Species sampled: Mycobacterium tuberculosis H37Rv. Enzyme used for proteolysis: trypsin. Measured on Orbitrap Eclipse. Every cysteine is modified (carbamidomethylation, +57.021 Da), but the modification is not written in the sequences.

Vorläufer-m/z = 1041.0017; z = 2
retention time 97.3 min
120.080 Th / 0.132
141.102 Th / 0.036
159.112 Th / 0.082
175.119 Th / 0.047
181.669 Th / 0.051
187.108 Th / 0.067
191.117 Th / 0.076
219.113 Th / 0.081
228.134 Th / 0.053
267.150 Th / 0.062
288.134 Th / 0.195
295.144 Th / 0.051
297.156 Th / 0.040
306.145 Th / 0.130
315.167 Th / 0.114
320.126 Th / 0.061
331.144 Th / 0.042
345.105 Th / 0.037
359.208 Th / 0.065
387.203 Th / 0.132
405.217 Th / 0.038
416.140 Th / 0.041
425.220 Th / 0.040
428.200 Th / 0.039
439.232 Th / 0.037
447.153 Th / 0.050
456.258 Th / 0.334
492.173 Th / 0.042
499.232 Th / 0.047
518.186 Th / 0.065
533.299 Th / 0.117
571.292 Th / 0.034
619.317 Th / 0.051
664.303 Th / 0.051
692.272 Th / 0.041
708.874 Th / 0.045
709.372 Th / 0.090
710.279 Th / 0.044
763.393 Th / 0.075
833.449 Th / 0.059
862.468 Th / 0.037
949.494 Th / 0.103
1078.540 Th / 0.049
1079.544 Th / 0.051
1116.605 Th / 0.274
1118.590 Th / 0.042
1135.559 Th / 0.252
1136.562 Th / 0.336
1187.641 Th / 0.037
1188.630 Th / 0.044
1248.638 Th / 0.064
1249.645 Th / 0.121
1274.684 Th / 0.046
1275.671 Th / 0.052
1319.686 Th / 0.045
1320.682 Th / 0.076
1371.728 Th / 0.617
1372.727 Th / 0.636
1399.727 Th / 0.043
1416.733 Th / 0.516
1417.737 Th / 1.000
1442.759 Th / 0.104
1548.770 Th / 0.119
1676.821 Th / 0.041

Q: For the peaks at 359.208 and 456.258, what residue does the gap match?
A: Taking the difference yields 97.050, in agreement with proline (P), residue mass 97.053.

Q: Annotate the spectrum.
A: 175.119 [y1 +R] | 359.208 [y3 +PS] | 456.258 [y4 +P] | 619.317 [y5 +Y] | 833.449 [y7 +TL] | 1116.605 [y10 +PSV] | 1187.641 [y11 +A] | 1274.684 [y12 +S] | 1371.728 [y13 +P] | 1442.759 [y14 +A] | 345.105 [b4] | 492.173 [b5 +F] | 710.279 [b7 +FA] | 439.232 [y4-NH3] | 692.272 [b7-H2O] | 320.126 [internal GDF] | 120.080 [immonium F] | 1372.727 [y13 isotope]

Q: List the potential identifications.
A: GDGDFFAPSAPSVTLYPPSR
Chance of being right: 0.99
Further peaks fit a co-eluting peptide: AFSVQMPALGESVTEGTVTR, charge 2, m/z 1040.52; its peaks: 219.113 [b2] | 306.145 [b3] | 405.217 [b4] | 763.393 [y7] | 862.468 [y8] | 949.494 [y9] | 1078.540 [y10] | 1135.559 [y11] | 1248.638 [y12] | 1319.686 [y13] | 1416.733 [y14]